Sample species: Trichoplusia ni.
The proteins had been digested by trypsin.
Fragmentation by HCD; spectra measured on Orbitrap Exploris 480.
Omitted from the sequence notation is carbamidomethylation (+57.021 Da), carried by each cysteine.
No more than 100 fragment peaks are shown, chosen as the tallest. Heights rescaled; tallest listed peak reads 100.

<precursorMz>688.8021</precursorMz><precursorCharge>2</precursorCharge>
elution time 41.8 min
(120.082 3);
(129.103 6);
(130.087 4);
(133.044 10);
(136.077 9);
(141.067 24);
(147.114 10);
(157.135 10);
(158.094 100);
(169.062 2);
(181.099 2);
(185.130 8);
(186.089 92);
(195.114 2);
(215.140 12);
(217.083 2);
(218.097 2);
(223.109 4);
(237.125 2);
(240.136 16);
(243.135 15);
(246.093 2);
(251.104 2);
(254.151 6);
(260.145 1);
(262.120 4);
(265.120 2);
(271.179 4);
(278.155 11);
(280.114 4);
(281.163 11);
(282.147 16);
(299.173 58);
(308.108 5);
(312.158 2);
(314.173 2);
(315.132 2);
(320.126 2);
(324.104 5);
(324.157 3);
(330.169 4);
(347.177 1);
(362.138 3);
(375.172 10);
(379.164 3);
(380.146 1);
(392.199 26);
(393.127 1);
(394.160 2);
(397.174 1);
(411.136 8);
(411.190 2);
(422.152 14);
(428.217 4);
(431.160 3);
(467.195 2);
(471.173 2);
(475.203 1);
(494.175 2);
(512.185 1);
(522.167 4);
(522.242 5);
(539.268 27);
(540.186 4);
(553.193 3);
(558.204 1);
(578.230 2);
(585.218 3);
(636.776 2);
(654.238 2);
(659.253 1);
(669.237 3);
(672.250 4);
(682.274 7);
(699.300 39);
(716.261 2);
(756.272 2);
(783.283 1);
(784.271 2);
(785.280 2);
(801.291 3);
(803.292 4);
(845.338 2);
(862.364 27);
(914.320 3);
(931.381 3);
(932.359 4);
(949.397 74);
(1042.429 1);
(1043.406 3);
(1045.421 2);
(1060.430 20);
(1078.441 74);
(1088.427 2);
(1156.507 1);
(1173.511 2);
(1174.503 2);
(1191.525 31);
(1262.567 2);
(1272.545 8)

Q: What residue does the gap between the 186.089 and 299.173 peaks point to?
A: Delta = 113.084; match: leucine or isoleucine (L/I) (residue mass 113.084).

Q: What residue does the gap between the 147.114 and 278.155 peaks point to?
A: Difference 131.041, in line with methionine (M) (residue mass 131.040).

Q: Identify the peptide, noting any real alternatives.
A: {"NALESYCFNMK": 0.99}

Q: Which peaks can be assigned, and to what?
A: 147.114 = y1, 278.155 = y2, 392.199 = y3, 539.268 = y4, 699.300 = y5, 862.364 = y6, 949.397 = y7, 475.203 = y7^2, 1078.441 = y8, 1191.525 = y9, 1262.567 = y10, 186.089 = b2, 299.173 = b3, 428.217 = b4, 129.103 = y1-H2O, 130.087 = y1-NH3, 260.145 = y2-H2O, 375.172 = y3-NH3, 522.242 = y4-NH3, 682.274 = y5-NH3, 845.338 = y6-NH3, 931.381 = y7-H2O, 1060.430 = y8-H2O, 1173.511 = y9-H2O, 1174.503 = y9-NH3, 169.062 = b2-NH3, 281.163 = b3-H2O, 282.147 = b3-NH3, 411.190 = b4-NH3, 158.094 = a2, 271.179 = a3, 157.135 = int(AL-CO), 185.130 = int(AL), 215.140 = int(LE-CO), 217.083 = int(ES), 218.097 = int(NM-CO), 223.109 = int(SY-CO), 243.135 = int(LE), 246.093 = int(NM), 251.104 = int(SY), 262.120 = int(FN), 280.114 = int(CF-CO), 308.108 = int(CF), 312.158 = int(LES-H2O), 314.173 = int(ALE), 324.104 = int(YC), 330.169 = int(LES), 362.138 = int(ESY-H2O), 380.146 = int(ESY), 393.127 = int(SYC-H2O), 411.136 = int(SYC), 422.152 = int(CFN), 471.173 = int(YCF), 553.193 = int(CFNM), 558.204 = int(SYCF), 585.218 = int(YCFN), 120.082 = imm. F, 133.044 = imm. C(cam), 136.077 = imm. Y